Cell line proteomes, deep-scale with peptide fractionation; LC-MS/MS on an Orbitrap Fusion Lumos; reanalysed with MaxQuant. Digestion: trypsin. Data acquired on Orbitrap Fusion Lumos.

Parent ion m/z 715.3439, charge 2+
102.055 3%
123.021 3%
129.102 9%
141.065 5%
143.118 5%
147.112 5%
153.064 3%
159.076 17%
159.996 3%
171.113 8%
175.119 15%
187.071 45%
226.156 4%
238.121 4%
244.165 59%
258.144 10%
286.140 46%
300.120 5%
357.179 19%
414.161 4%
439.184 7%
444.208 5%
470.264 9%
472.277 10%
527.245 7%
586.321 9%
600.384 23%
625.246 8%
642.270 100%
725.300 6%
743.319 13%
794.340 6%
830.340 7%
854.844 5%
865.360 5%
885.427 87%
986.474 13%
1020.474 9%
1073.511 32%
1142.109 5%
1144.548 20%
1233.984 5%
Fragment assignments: y1 +K at 147.11, y2 +P at 244.17, y4 +LD at 472.28, y5 +N at 586.32, y8 +PSD at 885.43, y9 +T at 986.47, y10 +S at 1073.51, y11 +A at 1144.55, b2 +GE at 187.07, b3 +V at 286.14, b4 +A at 357.18, b5 +S at 444.21, y1-H2O at 129.10, y2-H2O at 226.16, b6-H2O at 527.25, a2 at 159.08, a3 at 258.14, internal VA-CO at 143.12, internal VA at 171.11, internal PSD at 300.12, internal PSDN at 414.16, internal PSDNLD at 642.27, immonium E at 102.06
Shortlist:
1. GEVASTPSDNLDPK, probability 99%
Explained intensity: 79%
Backbone bonds with an ion: 9 of 13
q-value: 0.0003